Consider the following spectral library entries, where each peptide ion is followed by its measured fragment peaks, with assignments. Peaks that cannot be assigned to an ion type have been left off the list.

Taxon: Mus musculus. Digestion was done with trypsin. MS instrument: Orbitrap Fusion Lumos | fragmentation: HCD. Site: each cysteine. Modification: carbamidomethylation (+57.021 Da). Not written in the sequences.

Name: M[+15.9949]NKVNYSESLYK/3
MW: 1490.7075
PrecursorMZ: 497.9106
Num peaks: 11
129.102 52 y1-H2O
130.086 21 y1-NH3
136.075 100 Y immonium
147.113 26 y1
310.175 36 y2
510.294 66 y4
586.267 17 b5-NH3
603.295 30 b5
639.332 53 y5
726.365 89 y6
889.429 21 y7
Est. probability: 99%

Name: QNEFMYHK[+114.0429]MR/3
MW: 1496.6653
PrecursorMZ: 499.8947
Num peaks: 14
136.075 71 Y immonium
175.118 28 y1
226.083 24 b2-NH3
306.159 37 y2
343.181 91 y4++
424.712 56 y5++
490.232 52 y6++
493.893 75 p-H2O+++
494.226 88 p-H2O+++ 13C
548.294 100 y3
563.766 35 y7++
685.352 96 y4
848.417 59 y5
979.463 25 y6
Est. probability: 99%

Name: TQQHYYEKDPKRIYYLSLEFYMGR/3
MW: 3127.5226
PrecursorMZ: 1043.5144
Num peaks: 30
175.118 2 y1
230.113 6 b2
301.130 3 internal HY
358.171 4 b3
467.238 4 a4
495.228 7 b4
630.297 3 a5
658.295 7 b5
673.314 5 y5
802.360 2 y6
821.352 3 b6
950.398 3 b7
960.005 4 y15-NH3++
968.511 100 y15++
1002.467 5 y8
1017.515 2 y16-NH3++
1037.853 7 p-NH3+++
1078.490 2 b8
1090.061 7 y17++
1115.549 3 y9
1154.590 6 y18++
1175.515 6 b9-H2O
1193.526 19 b9
1228.626 2 b19++
1278.611 5 y10
1317.679 20 y20++
1386.211 14 y21++
1441.706 8 y11
1450.229 7 y22++
1554.771 3 y12
Est. probability: 99%